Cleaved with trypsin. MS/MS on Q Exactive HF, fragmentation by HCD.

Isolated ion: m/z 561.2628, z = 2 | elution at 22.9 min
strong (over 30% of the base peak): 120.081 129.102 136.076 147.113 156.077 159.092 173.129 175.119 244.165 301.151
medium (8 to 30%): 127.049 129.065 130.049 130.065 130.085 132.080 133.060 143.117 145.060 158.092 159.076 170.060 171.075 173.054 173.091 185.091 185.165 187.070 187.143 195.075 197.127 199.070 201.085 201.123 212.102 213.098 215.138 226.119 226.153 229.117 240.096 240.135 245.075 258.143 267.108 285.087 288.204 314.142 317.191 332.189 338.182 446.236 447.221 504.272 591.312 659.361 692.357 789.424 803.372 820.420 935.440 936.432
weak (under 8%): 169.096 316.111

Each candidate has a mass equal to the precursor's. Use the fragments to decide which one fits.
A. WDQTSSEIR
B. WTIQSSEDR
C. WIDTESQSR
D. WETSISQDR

A. Counting the matched b and y ions gives 7 for A, 2 for B, 2 for C and 2 for D.

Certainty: very strong
Peaks accounted for: y1 (175.119), y2 (288.204), y4 (504.272), y5 (591.312), y6 (692.357), y7 (820.420), y8 (935.440), y1-NH3 (158.092), Imm-W (159.092)